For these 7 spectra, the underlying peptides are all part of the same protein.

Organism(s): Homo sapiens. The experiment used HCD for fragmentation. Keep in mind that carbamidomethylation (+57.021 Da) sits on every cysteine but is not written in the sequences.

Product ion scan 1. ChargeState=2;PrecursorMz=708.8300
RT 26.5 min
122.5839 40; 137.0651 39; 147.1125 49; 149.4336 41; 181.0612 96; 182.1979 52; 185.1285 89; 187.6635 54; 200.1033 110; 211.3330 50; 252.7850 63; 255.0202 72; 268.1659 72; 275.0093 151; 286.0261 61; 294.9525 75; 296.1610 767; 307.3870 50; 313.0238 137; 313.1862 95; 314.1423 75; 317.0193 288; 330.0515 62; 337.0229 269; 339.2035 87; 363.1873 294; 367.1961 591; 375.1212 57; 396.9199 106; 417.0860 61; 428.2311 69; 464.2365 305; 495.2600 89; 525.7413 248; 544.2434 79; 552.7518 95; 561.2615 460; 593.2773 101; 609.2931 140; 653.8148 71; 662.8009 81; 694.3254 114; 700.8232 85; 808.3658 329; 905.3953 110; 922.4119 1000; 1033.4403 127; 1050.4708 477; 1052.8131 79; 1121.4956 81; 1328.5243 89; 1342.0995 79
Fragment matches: 147.1125 -> y1 | 185.1285 -> int AL | 200.1033 -> int AQ | 268.1659 -> a3 | 296.1610 -> b3 | 313.1862 -> int LAQ | 339.2035 -> a4 | 363.1873 -> y3 | 367.1961 -> b4 | 464.2365 -> y4 | 495.2600 -> b5 | 525.7413 -> y9(2+) | 552.7518 -> y10-NH3(2+) | 561.2615 -> y10(2+) | 593.2773 -> y5 | 609.2931 -> b6 | 694.3254 -> y6 | 808.3658 -> y7 | 905.3953 -> y8-NH3 | 922.4119 -> y8 | 1033.4403 -> y9-NH3 | 1050.4708 -> y9 | 1121.4956 -> y10
First choice: [-17.0265]-QALAQNNTETSEK 90%

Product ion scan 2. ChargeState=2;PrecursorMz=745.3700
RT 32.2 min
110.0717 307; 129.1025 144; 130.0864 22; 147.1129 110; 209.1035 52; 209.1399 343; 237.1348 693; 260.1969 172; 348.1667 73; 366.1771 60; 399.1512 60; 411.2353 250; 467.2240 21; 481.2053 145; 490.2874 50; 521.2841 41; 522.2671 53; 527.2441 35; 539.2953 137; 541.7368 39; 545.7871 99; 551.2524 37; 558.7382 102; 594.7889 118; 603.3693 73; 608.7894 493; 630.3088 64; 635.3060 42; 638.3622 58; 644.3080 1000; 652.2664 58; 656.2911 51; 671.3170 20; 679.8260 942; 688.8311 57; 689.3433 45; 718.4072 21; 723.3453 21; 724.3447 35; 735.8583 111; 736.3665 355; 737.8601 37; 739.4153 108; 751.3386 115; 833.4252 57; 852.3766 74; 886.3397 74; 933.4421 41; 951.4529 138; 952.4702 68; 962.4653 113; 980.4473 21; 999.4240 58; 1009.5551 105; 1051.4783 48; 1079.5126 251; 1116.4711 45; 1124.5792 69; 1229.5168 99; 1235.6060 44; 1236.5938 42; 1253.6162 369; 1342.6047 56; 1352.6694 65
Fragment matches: 110.0717 -> immonium H | 209.1035 -> int HA | 209.1399 -> a2 | 237.1348 -> b2 | 348.1667 -> b3-H2O | 366.1771 -> b3 | 411.2353 -> y4 | 467.2240 -> b9-H2O(2+) | 481.2053 -> b4 | 522.2671 -> y5-NH3 | 539.2953 -> y5 | 608.7894 -> b11(2+) | 635.3060 -> b12-H2O(2+) | 638.3622 -> y6 | 644.3080 -> b12(2+) | 652.2664 -> b6 | 671.3170 -> b13-NH3(2+) | 679.8260 -> b13(2+) | 723.3453 -> a7 | 736.3665 -> precursor-H2O(2+) | 739.4153 -> y7 | 751.3386 -> b7 | 933.4421 -> b9-H2O | 951.4529 -> b9 | 1079.5126 -> b10 | 1124.5792 -> y11 | 1235.6060 -> y12-H2O | 1236.5938 -> y12-NH3 | 1253.6162 -> y12 | 1352.6694 -> y13
First choice: HVEDGNVTVQHAAL 90%

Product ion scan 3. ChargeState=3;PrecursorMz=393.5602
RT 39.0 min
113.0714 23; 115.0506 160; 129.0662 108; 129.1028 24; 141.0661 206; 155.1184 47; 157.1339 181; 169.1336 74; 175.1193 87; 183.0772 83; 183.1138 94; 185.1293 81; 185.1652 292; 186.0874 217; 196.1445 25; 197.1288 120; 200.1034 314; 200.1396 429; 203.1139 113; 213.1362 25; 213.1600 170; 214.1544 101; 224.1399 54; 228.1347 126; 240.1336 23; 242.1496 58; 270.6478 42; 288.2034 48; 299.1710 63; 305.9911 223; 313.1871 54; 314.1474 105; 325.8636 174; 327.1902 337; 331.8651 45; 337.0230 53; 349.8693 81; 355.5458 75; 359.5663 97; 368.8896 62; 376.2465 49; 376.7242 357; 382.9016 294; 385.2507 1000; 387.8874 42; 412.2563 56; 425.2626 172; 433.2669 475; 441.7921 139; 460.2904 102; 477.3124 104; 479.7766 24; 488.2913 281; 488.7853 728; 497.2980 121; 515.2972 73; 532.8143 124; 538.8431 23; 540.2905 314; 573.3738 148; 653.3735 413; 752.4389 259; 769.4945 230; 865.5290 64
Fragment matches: 115.0506 -> b2 | 129.0662 -> int GA | 175.1193 -> y1 | 185.1652 -> int IV-CO | 186.0874 -> b3 | 200.1034 -> int AQ | 213.1362 -> y3(2+) | 213.1600 -> int IV | 214.1544 -> int QI-CO | 242.1496 -> int QI | 270.6478 -> y4(2+) | 288.2034 -> y2 | 313.1871 -> int AQI | 314.1474 -> b4 | 327.1902 -> y5(2+) | 331.8651 -> y8(3+) | 355.5458 -> y9(3+) | 376.7242 -> y6(2+) | 387.8874 -> precursor-NH3(3+) | 425.2626 -> y3 | 433.2669 -> y7(2+) | 488.2913 -> y8-H2O(2+) | 488.7853 -> y8-NH3(2+) | 497.2980 -> y8(2+) | 532.8143 -> y9(2+) | 540.2905 -> y4 | 653.3735 -> y5 | 752.4389 -> y6 | 865.5290 -> y7
First choice: GGAQIVIDHLR 99%
Probably co-isolated: NLAIPVINKAK/3 at m/z 394.25, with 228.1347 -> b2 | 299.1710 -> b3 | 412.2563 -> b4 | 460.2904 -> y4 | 573.3738 -> y5 | 769.4945 -> y7

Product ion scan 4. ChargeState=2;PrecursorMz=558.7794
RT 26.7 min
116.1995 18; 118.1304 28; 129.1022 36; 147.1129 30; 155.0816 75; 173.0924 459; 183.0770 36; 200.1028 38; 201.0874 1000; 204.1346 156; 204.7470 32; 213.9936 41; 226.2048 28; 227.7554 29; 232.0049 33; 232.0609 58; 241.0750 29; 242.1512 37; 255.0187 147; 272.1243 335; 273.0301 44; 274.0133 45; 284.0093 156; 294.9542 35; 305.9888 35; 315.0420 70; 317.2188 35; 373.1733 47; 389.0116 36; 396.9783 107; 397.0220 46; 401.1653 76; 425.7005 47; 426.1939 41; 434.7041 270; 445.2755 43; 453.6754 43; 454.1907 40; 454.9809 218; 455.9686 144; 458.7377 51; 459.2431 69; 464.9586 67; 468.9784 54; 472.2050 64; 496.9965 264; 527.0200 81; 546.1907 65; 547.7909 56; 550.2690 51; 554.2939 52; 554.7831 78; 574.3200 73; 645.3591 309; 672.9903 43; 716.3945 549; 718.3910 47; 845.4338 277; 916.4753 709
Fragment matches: 129.1022 -> y1-H2O | 147.1129 -> y1 | 173.0924 -> a2 | 183.0770 -> b2-H2O | 201.0874 -> b2 | 204.1346 -> y2 | 242.1512 -> int QL | 272.1243 -> b3 | 317.2188 -> y3 | 373.1733 -> a4 | 401.1653 -> b4 | 445.2755 -> y4 | 454.1907 -> b5-H2O | 458.7377 -> y9(2+) | 472.2050 -> b5 | 550.2690 -> precursor-NH3(2+) | 574.3200 -> y5 | 645.3591 -> y6 | 716.3945 -> y7 | 845.4338 -> y8 | 916.4753 -> y9
First choice: AQ[+0.9840]AEAAEQLGK 99%

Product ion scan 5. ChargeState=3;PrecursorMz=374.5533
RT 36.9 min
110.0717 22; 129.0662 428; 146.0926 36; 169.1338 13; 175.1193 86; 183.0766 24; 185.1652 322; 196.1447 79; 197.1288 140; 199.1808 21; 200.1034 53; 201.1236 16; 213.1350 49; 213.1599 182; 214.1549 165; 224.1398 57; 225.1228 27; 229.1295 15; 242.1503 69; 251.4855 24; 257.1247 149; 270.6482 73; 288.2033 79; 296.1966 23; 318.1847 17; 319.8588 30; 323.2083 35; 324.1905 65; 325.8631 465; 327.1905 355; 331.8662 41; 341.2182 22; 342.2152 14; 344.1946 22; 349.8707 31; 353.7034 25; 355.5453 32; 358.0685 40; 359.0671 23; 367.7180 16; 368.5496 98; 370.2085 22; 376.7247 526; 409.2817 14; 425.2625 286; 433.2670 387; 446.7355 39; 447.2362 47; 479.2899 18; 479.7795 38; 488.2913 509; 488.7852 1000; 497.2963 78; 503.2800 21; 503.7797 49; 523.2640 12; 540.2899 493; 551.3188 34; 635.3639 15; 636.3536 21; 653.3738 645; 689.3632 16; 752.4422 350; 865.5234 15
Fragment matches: 110.0717 -> immonium H | 129.0662 -> b2 | 175.1193 -> y1 | 185.1652 -> int IV-CO | 200.1034 -> int AQ | 213.1350 -> y3(2+) | 213.1599 -> int IV | 214.1549 -> int QI-CO | 229.1295 -> a3 | 242.1503 -> int QI | 257.1247 -> b3 | 270.6482 -> y4(2+) | 288.2033 -> y2 | 318.1847 -> y5-H2O(2+) | 327.1905 -> y5(2+) | 331.8662 -> y8(3+) | 341.2182 -> int QIV | 342.2152 -> a4 | 355.5453 -> y9(3+) | 367.7180 -> y6-H2O(2+) | 368.5496 -> precursor-H2O(3+) | 370.2085 -> b4 | 376.7247 -> y6(2+) | 425.2625 -> y3 | 433.2670 -> y7(2+) | 488.2913 -> y8-H2O(2+) | 488.7852 -> y8-NH3(2+) | 497.2963 -> y8(2+) | 523.2640 -> y4-NH3 | 540.2899 -> y4 | 635.3639 -> y5-H2O | 636.3536 -> y5-NH3 | 653.3738 -> y5 | 752.4422 -> y6 | 865.5234 -> y7
First choice: GAQIVIDHLR 99%

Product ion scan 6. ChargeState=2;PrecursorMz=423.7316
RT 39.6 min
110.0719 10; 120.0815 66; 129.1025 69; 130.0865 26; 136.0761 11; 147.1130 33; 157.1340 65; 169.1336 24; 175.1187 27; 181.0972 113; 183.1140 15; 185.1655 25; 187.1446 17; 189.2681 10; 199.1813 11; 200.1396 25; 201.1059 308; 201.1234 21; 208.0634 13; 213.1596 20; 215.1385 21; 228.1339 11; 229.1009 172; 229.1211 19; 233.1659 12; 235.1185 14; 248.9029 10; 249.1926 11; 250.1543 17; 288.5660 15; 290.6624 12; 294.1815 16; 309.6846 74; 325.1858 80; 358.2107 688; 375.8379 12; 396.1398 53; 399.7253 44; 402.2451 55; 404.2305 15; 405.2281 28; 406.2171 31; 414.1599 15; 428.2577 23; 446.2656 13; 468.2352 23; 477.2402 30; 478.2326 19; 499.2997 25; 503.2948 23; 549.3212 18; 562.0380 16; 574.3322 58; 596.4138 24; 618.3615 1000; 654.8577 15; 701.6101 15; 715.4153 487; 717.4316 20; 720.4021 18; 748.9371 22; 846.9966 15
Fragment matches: 120.0815 -> immonium F | 129.1025 -> y1-H2O | 130.0865 -> y1-NH3 | 147.1130 -> y1 | 200.1396 -> int VQ-CO | 201.1059 -> a2 | 228.1339 -> int VQ | 229.1009 -> b2 | 294.1815 -> y2 | 309.6846 -> y5(2+) | 325.1858 -> int PVQ | 358.2107 -> y6(2+) | 404.2305 -> y3-H2O | 503.2948 -> y4-H2O | 618.3615 -> y5 | 715.4153 -> y6
First choice: MPPVQFK 85%

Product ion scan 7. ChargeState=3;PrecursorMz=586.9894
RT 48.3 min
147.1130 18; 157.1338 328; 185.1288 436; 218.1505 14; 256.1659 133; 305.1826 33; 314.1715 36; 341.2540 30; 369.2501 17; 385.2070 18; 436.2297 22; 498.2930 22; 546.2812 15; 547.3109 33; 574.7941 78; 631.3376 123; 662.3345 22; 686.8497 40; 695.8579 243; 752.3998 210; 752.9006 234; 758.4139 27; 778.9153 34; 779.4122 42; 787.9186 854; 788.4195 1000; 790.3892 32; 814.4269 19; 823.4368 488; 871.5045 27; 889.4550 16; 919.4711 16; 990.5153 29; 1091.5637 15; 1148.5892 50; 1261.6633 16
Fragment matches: 147.1130 -> y1 | 157.1338 -> a2 | 185.1288 -> b2 | 218.1505 -> y2 | 256.1659 -> b3 | 305.1826 -> y3 | 314.1715 -> int ALE | 341.2540 -> a4 | 369.2501 -> b4 | 385.2070 -> int AALE | 498.2930 -> b5 | 546.2812 -> y10(2+) | 547.3109 -> y5 | 574.7941 -> y11(2+) | 631.3376 -> y12(2+) | 662.3345 -> y6 | 686.8497 -> y13-H2O(2+) | 695.8579 -> y13(2+) | 752.3998 -> y14(2+) | 752.9006 -> y14(2+) M+1 | 778.9153 -> y15-H2O(2+) | 779.4122 -> y15-NH3(2+) | 787.9186 -> y15(2+) | 788.4195 -> y15(2+) M+1 | 814.4269 -> y16-H2O(2+) | 823.4368 -> y16(2+) | 919.4711 -> y8 | 990.5153 -> y9 | 1091.5637 -> y10 | 1148.5892 -> y11 | 1261.6633 -> y12
First choice: IAALELGTAEKDLESAK 99%

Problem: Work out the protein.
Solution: Rap1 GTPase-GDP dissociation stimulator 1 (RAP1GDS1, P52306).

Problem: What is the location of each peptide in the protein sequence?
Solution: QALAQNNTETSEK (32-44), GGAQIVIDHLR (131-141), GAQIVIDHLR (132-141), HVEDGNVTVQHAAL (369-382), MPPVQFK (415-421), AQAEAAEQLGK (432-442), IAALELGTAEKDLESAK (517-533).

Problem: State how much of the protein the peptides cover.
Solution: 73/607 residues (12%).